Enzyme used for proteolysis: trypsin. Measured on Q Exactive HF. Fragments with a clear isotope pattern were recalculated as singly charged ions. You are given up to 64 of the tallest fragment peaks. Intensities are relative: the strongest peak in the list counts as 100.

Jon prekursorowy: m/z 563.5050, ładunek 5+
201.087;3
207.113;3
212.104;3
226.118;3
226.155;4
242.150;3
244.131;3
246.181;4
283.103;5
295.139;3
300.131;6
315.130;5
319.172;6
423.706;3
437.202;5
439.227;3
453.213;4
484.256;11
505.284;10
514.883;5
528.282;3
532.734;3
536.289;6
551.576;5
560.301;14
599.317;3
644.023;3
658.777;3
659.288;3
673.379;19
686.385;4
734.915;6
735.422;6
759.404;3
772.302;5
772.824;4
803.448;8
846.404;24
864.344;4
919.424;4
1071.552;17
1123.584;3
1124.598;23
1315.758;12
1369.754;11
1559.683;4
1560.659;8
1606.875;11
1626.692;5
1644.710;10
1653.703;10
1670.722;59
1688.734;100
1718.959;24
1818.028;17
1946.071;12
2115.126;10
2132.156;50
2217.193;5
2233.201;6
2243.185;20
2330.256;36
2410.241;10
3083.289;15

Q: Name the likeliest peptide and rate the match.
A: ALGQNPTNAEVLHVLGKPKPEDMQVK [secure]

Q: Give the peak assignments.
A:
242.15  b3
246.18  y2
300.13  int GQN
315.13  int NAE
423.71  y7 2+
484.26  b5
505.28  y4
673.38  y18 3+
734.92  y13 2+
735.42  y13 2+ isotope
803.45  y14 2+
846.40  y7
1071.55  y9
1369.75  y12
1718.96  y15
1818.03  y16
2115.13  y19-NH3
2132.16  y19
2233.20  y20
2330.26  y21

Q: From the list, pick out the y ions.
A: y2, y4, y7, y9, y12, y13, y14, y15, y16, y18, y19, y20 and y21.

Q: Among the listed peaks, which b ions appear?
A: b3 and b5.

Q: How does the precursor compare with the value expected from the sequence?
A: The calculated m/z equals 563.5054; accordingly, the error equals -0.7 ppm.